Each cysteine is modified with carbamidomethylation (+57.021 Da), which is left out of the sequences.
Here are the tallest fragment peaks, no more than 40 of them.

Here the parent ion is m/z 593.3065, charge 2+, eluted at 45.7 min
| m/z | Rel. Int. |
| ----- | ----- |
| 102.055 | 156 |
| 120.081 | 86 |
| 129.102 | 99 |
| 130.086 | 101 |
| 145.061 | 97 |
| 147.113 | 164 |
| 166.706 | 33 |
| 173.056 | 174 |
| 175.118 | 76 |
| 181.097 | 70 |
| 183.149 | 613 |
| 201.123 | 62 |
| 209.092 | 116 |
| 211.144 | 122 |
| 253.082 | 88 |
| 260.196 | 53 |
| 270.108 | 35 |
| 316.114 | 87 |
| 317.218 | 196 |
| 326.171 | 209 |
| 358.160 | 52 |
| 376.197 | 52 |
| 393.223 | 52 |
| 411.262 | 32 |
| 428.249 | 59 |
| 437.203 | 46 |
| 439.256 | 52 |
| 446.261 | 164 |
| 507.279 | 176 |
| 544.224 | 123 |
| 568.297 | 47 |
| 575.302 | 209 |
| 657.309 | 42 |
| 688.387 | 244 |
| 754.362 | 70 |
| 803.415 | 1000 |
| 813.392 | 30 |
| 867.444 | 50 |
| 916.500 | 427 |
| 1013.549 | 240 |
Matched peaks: 147.113 -> y1 | 260.196 -> y2 | 317.218 -> y3 | 446.261 -> y4 | 575.302 -> y5 | 688.387 -> y6 | 803.415 -> y7 | 916.500 -> y8 | 1013.549 -> y9 | 507.279 -> y9(2+) | 173.056 -> b1 | 270.108 -> b2 | 129.102 -> y1-H2O | 130.086 -> y1-NH3 | 428.249 -> y4-H2O | 145.061 -> a1 | 183.149 -> PI-CO internal | 211.144 -> PI internal | 316.114 -> EEG internal | 326.171 -> PID internal | 358.160 -> DIE internal | 439.256 -> PIDI internal | 568.297 -> PIDIE internal | 102.055 -> Imm-E
Leading candidate: (carb)-EPIDIEEGIK [99%]
Molecular formula: C51H84N12O20 | Precursor error: +5.0 ppm | Share of listed intensity explained: 82% | Protein: Succinate--CoA ligase [ADP-forming] subunit beta, mitochondrial (SUCLA2, Q9P2R7) | Residues: 206-215 | Residues whose order the peaks leave open: none

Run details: The sample under study is from Homo sapiens. Sample details: clinical group: histologically normal; time: adult; material: heart; extract: basic reversed-phase peptide fractionation; method: basic reversed-phase fractionation, LTQ Orbitrap Velos; fraction: 03. The protein sample was treated with trypsin for digestion. The fragmentation method was HCD.